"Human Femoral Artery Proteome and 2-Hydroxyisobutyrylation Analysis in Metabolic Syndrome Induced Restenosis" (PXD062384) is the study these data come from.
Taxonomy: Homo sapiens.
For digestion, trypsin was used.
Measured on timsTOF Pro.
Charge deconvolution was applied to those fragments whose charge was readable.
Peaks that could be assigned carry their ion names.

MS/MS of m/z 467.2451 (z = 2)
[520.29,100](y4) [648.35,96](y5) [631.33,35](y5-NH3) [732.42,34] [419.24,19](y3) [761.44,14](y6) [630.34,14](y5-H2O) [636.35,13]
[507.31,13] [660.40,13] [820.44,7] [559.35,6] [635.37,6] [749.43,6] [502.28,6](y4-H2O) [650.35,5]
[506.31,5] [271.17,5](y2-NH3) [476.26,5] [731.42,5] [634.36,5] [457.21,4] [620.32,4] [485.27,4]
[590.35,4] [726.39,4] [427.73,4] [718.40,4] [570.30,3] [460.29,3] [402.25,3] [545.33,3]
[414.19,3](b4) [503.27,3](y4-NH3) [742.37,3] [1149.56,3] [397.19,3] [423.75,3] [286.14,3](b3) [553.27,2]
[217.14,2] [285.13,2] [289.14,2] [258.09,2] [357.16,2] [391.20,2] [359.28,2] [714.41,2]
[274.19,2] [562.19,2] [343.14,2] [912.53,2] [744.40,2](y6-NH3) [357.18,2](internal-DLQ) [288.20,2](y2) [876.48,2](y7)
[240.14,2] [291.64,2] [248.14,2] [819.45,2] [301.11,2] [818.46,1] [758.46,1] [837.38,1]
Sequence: GDLQTMLR
Estimated confidence: 0.99
Formula: C38H68N12O13S | Calculated monoisotopic mass: 932.4750 Da | Precursor error: +0.7 ppm | Matched intensity: 58% | Cleavages seen: 6 of 7 | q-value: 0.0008 | From protein: SUN domain-containing protein 1 (SUN1, O94901)